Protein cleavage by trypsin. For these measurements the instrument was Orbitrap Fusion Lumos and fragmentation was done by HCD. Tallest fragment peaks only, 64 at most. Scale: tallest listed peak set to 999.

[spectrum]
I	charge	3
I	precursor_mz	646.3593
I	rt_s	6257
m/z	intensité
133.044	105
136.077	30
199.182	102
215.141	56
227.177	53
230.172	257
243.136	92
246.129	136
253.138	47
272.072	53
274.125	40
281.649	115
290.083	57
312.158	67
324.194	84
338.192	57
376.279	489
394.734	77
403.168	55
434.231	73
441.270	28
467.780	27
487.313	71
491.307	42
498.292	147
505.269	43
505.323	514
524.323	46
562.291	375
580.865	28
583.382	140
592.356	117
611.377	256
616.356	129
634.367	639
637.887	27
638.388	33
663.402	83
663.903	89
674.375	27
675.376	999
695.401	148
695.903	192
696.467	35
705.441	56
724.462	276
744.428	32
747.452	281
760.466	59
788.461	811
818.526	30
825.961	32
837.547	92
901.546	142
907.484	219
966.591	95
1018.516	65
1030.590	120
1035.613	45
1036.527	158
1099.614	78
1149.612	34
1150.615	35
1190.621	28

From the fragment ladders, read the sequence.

The uncharged mass of the precursor at m/z 646.3593 (3+) is 1936.056 Da.

The y series is read from the C-terminus and starts from water plus a proton (19.018):
y1 376.279: +357.261 = K(+229.16)
y2 505.323: +129.044 = E
y3 634.367: +129.044 = E
y4 747.452: +113.085 = L/I
y5 907.484: +160.032 = C(+57.02)
y6 1036.527: +129.043 = E
y7 1149.612: +113.085 = L/I
Beyond the last y ion, up to the whole peptide (MH+): 787.45 = a gap, left open

b series, N-terminal end first, starting from the mass of a proton (1.007):
b2 434.231: +433.224 = a gap that fits G + M(+15.99), after taking off the terminal +229.16 (order open)
b3 505.269: +71.038 = A
b4 562.291: +57.022 = G
b5 675.376: +113.085 = L/I
b6 788.461: +113.085 = L/I
b7 901.546: +113.085 = L/I
b8 1030.590: +129.044 = E
b9 1190.621: +160.031 = C(+57.02)

These singly charged ions give only part of the sequence: [gap 433.224]AGLLLEC(+57.02)LEEK(+229.16). Leu and Ile weigh the same, so both are written L.

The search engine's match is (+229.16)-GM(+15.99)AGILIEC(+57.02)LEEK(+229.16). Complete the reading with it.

The gap of 433.224 is (+229.16)-GM(+15.99), calculated 433.220.
The whole peptide comes to 1936.042 Da, against 1936.056 measured.

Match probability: 99%
Ion assignments: Imm-C(cam) = 133.044; int IL-CO = 199.182; int IE-CO = 215.141; int IL = 227.177; tag ion = 230.172; int IE = 243.136; int C(+57.02)L-CO = 246.129; int EC(+57.02)-H2O = 272.072; int C(+57.02)L = 274.125; int EC(+57.02) = 290.083; y1 = 376.279; int IEC(+57.02) = 403.168; b2 = 434.231; b3-CH4SO = 441.270; y2-H2O = 487.313; b4-CH4SO = 498.292; b3 = 505.269; y2 = 505.323; b4 = 562.291; b5-CH4SO = 611.377; y3-H2O = 616.356; y3 = 634.367; b5 = 675.376; b6-CH4SO = 724.462; y4 = 747.452; a6 = 760.466; b6 = 788.461; b7-CH4SO = 837.547; b7 = 901.546; y5 = 907.484; b8-CH4SO = 966.591; y6-H2O = 1018.516; b8 = 1030.590; y6 = 1036.527; y7 = 1149.612; y7 13C = 1150.615; b9 = 1190.621